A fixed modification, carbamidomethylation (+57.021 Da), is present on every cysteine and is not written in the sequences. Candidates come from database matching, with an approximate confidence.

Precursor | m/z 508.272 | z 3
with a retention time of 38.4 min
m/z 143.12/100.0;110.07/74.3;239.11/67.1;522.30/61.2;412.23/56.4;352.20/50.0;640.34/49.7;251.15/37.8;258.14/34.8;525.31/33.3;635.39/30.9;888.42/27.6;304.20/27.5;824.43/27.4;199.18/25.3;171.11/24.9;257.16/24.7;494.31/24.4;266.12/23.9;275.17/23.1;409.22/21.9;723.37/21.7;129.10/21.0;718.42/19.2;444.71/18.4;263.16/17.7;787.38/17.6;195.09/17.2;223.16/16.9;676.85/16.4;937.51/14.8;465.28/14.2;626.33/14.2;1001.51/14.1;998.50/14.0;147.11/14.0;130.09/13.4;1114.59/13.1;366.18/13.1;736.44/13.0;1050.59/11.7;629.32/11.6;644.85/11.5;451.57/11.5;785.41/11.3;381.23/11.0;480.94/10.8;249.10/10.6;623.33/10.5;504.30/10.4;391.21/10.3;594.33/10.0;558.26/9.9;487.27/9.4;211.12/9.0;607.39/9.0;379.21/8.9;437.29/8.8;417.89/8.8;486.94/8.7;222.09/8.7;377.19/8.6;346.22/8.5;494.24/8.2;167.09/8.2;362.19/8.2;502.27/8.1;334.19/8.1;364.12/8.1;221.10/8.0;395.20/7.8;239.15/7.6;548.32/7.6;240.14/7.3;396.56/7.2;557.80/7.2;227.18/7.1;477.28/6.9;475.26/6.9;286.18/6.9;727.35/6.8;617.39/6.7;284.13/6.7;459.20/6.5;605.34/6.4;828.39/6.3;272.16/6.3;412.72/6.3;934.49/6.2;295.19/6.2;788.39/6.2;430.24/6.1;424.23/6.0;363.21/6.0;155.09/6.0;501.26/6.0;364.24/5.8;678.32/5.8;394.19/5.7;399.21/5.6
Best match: GLTHIITM[Oxidation]DLHQK
Confidence in the match: low
Runners-up: GLTHLITM[Oxidation]DLHQK, low
I/L variants: identical fragment masses.
Observed mass: 1521.794 Da
Annotation, taking the likeliest candidate: 110.07 (H immonium); 129.10 (y1-H2O); 130.09 (y1-NH3); 143.12 (a2); 147.11 (y1); 171.11 (b2); 199.18 (int. II-CO); 211.12 (int. TH-CO); 221.10 (int. TH-H2O); 223.16 (int. HI-CO); 227.18 (int. II); 239.11 (int. TH); 251.15 (int. HI); 257.16 (y2-H2O); 258.14 (y2-NH3); 263.16 (y4^2); 266.12 (int. HQ); 272.16 (b3); 275.17 (y2); 334.19 (int. LTH-H2O); 352.20 (int. LTH); 362.19 (y6-CH4SO^2); 364.12 (int. TM[Oxidation]D); 364.24 (int. HII); 366.18 (int. DLH); 379.21 (int. LHQ); 381.23 (a4); 391.21 (b4-H2O); 394.19 (y6^2); 395.20 (y3-NH3); 409.22 (b4); 412.23 (y3); 412.72 (y7-CH4SO^2); 417.89 (y10^3); 444.71 (y7^2); 451.57 (y11^3); 465.28 (int. LTHI); 475.26 (int. IITM[Oxidation]); 486.94 (p-CH4SO^3); 487.27 (p-CH4SO^3 M+1); 494.24 (int. DLHQ); 494.31 (a5); 501.26 (y8^2); 502.27 (p-H2O^3); 504.30 (b5-H2O); 522.30 (b5); 525.31 (y4); 557.80 (y9^2); 594.33 (y10-CH4SO^2); 607.39 (a6); 626.33 (y10^2); 635.39 (b6); 640.34 (y5); 644.85 (y11-CH4SO^2); 676.85 (y11^2); 718.42 (b7-H2O); 736.44 (b7); 787.38 (y6); 824.43 (y7-CH4SO); 888.42 (y7); 937.51 (y8-CH4SO); 998.50 (b9); 1001.51 (y8); 1050.59 (y9-CH4SO); 1114.59 (y9)

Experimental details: The sample analysed here came from Homo sapiens. The method of fragmentation was HCD.